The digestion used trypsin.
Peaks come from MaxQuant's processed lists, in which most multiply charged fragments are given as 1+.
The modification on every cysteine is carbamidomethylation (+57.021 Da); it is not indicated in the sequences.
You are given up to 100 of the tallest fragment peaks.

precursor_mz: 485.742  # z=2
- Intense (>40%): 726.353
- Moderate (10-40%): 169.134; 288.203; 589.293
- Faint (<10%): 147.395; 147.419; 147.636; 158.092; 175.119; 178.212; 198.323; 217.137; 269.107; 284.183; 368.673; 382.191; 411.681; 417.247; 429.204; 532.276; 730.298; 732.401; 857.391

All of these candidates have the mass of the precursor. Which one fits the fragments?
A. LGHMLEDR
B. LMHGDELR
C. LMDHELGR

B, sequence LMHGDELR. How many b and y ions match? 4 for A, 9 for B and 4 for C.

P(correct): 0.99
Labelled peaks: y1-17 = 158.092; y1 = 175.119; a2 = 217.137; internal MH = 269.107; y2 = 288.203; b3 = 382.191; y3 = 417.247; y7(2+) = 429.204; y4 = 532.276; y5 = 589.293; y6 = 726.353; y7 = 857.391